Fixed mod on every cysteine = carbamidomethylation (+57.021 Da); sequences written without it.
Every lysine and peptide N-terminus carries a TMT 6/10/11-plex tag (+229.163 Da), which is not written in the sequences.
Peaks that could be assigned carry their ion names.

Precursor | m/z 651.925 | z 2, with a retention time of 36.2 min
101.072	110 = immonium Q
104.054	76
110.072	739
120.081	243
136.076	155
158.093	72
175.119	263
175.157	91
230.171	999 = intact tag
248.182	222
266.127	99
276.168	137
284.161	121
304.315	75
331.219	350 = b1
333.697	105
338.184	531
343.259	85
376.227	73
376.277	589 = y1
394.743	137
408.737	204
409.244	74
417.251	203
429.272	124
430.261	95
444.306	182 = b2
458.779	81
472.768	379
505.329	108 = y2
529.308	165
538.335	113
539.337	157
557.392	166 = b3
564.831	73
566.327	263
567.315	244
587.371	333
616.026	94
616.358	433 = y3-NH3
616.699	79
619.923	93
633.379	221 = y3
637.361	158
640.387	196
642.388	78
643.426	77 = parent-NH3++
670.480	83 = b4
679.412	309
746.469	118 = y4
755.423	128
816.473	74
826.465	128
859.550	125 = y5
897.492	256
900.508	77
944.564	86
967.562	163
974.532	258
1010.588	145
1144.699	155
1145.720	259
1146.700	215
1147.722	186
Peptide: TIILQEK
Confidence: very high
Calculated monoisotopic mass: 1301.8324 Da; Matched intensity: 29%; Bonds covered: 6 of 6; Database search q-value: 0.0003; Protein's organism: Rattus norvegicus; Order not fixed by the main ion series: none
Likely co-fragmented peptide: AQHLHQLAADTYK (3+), giving b2 429.272, b3 566.327, y3 640.387, b4 679.412, y4 755.423, b5 816.473, y6 897.492

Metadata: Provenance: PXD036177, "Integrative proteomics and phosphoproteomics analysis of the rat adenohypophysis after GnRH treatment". The sample comes from Rattus norvegicus. Experimental condition: material: adenohypophysis; multiplexed conditions: negative control and GnRH (gonadorelin) treated. Proteolysis: trypsin. The instrument was Q Exactive HF, and the fragmentation method was HCD.